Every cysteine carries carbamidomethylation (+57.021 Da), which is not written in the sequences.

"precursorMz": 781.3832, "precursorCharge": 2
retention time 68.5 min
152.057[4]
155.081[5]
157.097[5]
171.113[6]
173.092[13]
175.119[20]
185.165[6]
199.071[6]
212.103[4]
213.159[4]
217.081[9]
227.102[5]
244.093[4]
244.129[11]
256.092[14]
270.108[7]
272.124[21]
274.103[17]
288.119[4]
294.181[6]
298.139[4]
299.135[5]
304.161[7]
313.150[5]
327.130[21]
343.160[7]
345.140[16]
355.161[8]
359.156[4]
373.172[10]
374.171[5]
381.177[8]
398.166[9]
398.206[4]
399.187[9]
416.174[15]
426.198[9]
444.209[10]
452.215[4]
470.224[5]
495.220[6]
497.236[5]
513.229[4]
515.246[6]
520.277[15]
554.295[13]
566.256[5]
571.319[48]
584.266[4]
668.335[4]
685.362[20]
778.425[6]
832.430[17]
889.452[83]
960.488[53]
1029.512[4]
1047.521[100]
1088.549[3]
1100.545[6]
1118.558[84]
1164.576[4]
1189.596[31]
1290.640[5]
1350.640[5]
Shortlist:
* VGDTAASAGFNPGLER: firm
Formula: C66H104N20O24 | Mass error: -0.9 ppm | Neutral mass: 1560.752 Da | Order taken from the database: V1-G2, P12-L14
Fragment ions:
int PG 155.08
b2 157.10
int GL 171.11
int TA 173.09
y1 175.12
int DT-H2O 199.07
int NP 212.10
int DT 217.08
a3 244.13
int GDT-H2O 256.09
int DTA-H2O 270.11
b3 272.12
int GDT 274.10
int DTA 288.12
y2 304.16
int GDTA 345.14
b4-H2O 355.16
int DTAA 359.16
b4 373.17
b5-H2O 426.20
b5 444.21
b6-H2O 497.24
b6 515.25
y5-NH3 554.30
y5 571.32
b7-H2O 584.27
y6-NH3 668.34
y6 685.36
y7 832.43
y8 889.45
y9 960.49
y10-H2O 1029.51
y10 1047.52
y11-H2O 1100.55
y11 1118.56
y12 1189.60
y13 1290.64

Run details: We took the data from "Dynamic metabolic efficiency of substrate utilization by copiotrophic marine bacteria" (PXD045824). Species listed for the study: Alteromonas macleodii and Ruegeria pomeroyi DSS-3. Experimental condition: strain: DSS-3; material: cells; medium: glucose + acetate. Cleavage enzyme: trypsin. The spectra were recorded on Orbitrap Fusion.